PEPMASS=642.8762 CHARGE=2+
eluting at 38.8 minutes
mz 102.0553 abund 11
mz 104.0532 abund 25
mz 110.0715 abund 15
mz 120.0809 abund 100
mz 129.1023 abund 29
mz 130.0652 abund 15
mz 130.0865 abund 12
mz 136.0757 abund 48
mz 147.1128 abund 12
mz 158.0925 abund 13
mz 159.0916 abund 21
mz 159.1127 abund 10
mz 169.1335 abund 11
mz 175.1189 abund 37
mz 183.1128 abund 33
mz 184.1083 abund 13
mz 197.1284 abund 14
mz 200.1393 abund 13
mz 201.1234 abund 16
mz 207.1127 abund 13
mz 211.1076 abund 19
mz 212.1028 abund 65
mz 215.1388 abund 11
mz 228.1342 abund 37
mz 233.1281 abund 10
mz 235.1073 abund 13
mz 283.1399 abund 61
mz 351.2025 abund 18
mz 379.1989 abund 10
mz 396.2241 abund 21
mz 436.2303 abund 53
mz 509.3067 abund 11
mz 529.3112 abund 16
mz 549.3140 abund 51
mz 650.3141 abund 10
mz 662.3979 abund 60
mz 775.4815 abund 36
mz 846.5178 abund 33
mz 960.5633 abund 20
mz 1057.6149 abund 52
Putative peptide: INPNALLIGFGR
Probability correct: 0.99
Other possibilities: none
Elemental formula: C59H97N17O15
Monoisotopic mass: 1283.7350 Da
Cleavages seen: 8 of 11
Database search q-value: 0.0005
Measured neutral mass: 1283.738 Da
Stretches of unproven order: I1-N2, G9-G11
Peak labels: y1 175.12; y4 436.23; y5 549.31; y6 662.40; y7 775.48; y8 846.52; y9 960.56; y10 1057.61; y10++ 529.31; b2 228.13; y1-NH3 158.09; b2-NH3 211.11; a2 200.14; int NP-CO 184.11; int NP 212.10; int PNA 283.14; int PNAL 396.22; int PNALL 509.31; immonium F 120.08

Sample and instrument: Enzymatic digestion was performed using trypsin. Instrument: Q Exactive (fragmentation by HCD).